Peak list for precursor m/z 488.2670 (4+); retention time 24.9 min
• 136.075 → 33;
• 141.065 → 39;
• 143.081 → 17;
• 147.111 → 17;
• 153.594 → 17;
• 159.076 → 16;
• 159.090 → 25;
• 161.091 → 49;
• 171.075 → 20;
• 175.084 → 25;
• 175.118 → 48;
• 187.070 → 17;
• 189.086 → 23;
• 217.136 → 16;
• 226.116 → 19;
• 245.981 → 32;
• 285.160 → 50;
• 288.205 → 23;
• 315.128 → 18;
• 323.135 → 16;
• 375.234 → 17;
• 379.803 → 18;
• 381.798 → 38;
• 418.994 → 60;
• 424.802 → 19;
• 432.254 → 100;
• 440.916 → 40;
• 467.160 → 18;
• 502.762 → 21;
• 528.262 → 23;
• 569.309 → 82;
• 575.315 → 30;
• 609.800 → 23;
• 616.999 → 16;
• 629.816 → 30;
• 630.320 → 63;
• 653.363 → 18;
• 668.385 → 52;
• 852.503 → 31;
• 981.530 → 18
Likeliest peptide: TSAVRDPNKEALVHGSIR
Confidence in the match: very high, 99%
Monoisotopic mass: 1949.0443 Da; Cleavages seen: 11 of 17; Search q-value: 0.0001; Protein's organism: Nitrospira moscoviensis; Observed mass: 1949.039 Da; Order not fixed by the main ion series: A3-D6, P7-K9, A11-L12
Fragment annotation: 432.25: y_4, 569.31: y_5, 630.32: b_6, 668.39: y_6, 285.16: y_5++, 161.09: a_2, 175.12: y_1, 440.92: y_12+++, 141.07: int SA-H2O, 852.50: y_8, 189.09: b_2, 288.21: y_2, 171.08: b_2-H2O, 981.53: y_9, 653.36: int PNKEAL, 375.23: y_3, 617.00: y_17+++, 159.08: int SA

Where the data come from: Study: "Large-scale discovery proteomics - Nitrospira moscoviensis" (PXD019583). The origin of the sample is Nitrospira moscoviensis. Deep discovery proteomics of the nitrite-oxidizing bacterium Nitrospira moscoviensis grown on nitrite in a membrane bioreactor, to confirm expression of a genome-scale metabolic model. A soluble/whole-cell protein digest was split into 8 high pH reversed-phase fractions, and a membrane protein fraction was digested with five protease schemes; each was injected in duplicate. Conditions of this sample: run type: fraction series; strain: M-1; genome: NZ_CP011801.1; material: cells; medium: NOB mineral salts medium with nitrite; setting: membrane bioreactor, steady state; extract: soluble protein fraction, high pH reversed-phase fractionated; fraction: high pH fraction 4. The proteins were cleaved with trypsin. MS instrument: Q Exactive.